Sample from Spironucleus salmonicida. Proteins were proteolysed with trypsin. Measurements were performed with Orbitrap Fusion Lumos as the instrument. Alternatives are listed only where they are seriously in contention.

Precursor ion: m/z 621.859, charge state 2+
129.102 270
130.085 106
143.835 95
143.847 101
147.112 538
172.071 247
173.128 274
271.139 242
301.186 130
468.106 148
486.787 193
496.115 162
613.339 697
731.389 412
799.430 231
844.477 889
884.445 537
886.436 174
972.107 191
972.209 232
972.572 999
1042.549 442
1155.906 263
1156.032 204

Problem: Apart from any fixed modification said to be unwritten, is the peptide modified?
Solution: Modifications to report: none.

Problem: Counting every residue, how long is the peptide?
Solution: It has 11 residues.

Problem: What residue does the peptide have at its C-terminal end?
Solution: Lysine, i.e. K.

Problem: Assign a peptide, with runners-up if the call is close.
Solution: NGVKINEELVK
How sure: secure, 99%

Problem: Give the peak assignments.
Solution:
147.112 y1 +K
731.389 y6
844.477 y7 +I
972.572 y8 +K
486.787 y8++
172.071 b2 +NG
271.139 b3 +V
884.445 b8
129.102 y1-H2O
130.085 y1-NH3
613.339 precursor-NH3++

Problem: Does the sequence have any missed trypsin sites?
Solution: 1, located after K4.

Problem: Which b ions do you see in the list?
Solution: b2, b3 and b8.

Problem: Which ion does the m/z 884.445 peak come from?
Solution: It is b8 at m/z 884.445: the first 8 residues (NGVKINEE), charge 1+.